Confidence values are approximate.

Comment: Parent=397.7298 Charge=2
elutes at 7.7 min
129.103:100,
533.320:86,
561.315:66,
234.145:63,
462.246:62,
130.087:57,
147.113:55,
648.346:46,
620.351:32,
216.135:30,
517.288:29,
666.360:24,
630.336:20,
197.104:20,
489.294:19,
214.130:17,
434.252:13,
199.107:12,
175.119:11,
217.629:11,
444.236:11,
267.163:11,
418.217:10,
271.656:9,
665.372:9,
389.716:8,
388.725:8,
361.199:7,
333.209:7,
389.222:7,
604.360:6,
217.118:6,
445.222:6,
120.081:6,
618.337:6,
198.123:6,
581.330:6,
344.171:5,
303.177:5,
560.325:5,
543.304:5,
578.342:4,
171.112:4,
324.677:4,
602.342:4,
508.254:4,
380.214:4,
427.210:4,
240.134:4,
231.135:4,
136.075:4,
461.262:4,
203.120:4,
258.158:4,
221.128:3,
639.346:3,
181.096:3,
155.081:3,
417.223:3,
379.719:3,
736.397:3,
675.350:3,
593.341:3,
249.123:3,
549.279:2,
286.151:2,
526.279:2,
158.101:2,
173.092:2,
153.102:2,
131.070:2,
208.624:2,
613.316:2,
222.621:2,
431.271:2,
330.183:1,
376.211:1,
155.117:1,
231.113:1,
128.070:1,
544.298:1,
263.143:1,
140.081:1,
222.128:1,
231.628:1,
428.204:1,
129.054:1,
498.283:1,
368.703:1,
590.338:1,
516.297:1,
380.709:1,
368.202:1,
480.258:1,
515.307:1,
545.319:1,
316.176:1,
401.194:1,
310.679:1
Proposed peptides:
1. FGRTVSK: 75%
2. GFRSLSK: 5%
Observed mass: 793.445 Da
Labelled peaks, taking the likeliest candidate: y1 +K 147.11; y2 +S 234.15; b3 +FGR 361.20; b4 +T 462.25; b4++ 231.63; b5 +V 561.32; b6 +S 648.35; b6++ 324.68; y1-H2O 129.10; y1-NH3 130.09; y2-H2O 216.14; y2-NH3 217.12; b3-NH3 344.17; b4-H2O 444.24; b4-NH3 445.22; b4-H2O++ 222.62; b5-H2O 543.30; b6-H2O 630.34; a4 434.25; a5 533.32; a6 620.35; precursor-H2O++ 388.73; int GR 214.13; int RT 258.16; Imm-F 120.08

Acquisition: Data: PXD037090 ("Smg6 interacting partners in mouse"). This one is from Mus musculus. Sample conditions: material: testis lysate; treatment: immunoprecipitation with anti-SMG6. The protease used was trypsin. Data were collected with HCD fragmentation on LTQ Orbitrap Elite.